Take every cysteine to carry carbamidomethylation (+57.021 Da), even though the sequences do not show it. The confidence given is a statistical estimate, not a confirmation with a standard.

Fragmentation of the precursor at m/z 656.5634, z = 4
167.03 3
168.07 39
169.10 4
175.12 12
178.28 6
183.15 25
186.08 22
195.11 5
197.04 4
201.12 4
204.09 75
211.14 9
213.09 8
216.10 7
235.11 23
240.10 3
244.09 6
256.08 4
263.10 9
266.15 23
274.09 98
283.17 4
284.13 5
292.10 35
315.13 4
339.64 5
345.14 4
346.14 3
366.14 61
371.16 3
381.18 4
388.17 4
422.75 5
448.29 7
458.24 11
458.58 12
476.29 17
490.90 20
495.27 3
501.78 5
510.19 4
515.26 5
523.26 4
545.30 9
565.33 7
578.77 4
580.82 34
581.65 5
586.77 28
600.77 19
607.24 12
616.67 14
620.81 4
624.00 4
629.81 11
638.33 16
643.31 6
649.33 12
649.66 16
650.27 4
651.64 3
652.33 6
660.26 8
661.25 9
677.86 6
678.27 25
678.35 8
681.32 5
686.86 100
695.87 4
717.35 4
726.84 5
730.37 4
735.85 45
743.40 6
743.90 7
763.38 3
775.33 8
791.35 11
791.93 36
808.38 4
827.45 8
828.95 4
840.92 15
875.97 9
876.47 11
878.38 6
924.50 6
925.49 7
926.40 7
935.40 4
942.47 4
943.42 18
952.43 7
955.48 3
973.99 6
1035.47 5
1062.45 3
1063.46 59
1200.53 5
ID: DFTNEAPPAPLPDASASPLS[Phospho]PHRR (60%) or DFTNEAPPAPLPDASAS[Phospho]PLSPHRR (40%)
Assignments under the best match: 686.86 -> y13-H3PO4²⁺, 735.85 -> y13²⁺, 791.93 -> y15-H3PO4²⁺, 580.82 -> y11-H3PO4²⁺, 678.27 -> b6, 266.15 -> internal APP, 235.11 -> a2, 490.90 -> y13³⁺, 943.42 -> b9, 476.29 -> internal PPAPL, 638.33 -> y12-H3PO4²⁺, 649.66 -> y18³⁺ 13C, 840.92 -> y15²⁺, 649.33 -> y18³⁺, 607.24 -> b5, 175.12 -> y1, 629.81 -> y11²⁺, 876.47 -> y17-H3PO4²⁺ 13C, 661.25 -> b6-NH3, 875.97 -> y17-H3PO4²⁺, 263.10 -> b2, 545.30 -> y10-H3PO4²⁺, 827.45 -> y16-H3PO4²⁺, 660.26 -> b6-H2O, 775.33 -> b7, 926.40 -> b9-NH3, 565.33 -> y4, 743.90 -> y14-H3PO4²⁺ 13C, 743.40 -> y14-H3PO4²⁺, 924.50 -> y18-H3PO4²⁺, 726.84 -> y13-H2O²⁺, 284.13 -> internal PDA, 515.26 -> y8²⁺, 422.75 -> y7-H3PO4²⁺, 501.78 -> y9-H3PO4²⁺, 315.13 -> internal NEA, 650.27 -> a6, 620.81 -> y11-H2O²⁺, 942.47 -> y7, 283.17 -> y4²⁺, 345.14 -> internal TNE, 346.14 -> b3-H2O, 371.16 -> internal PDAS

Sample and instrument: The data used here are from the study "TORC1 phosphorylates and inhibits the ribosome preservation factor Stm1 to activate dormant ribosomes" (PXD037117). Organisms in this study: Saccharomyces cerevisiae and Homo sapiens. Conditions of this sample: extract: phosphopeptides (Fe(III)-IMAC enrichment). The data come from Orbitrap Fusion Lumos.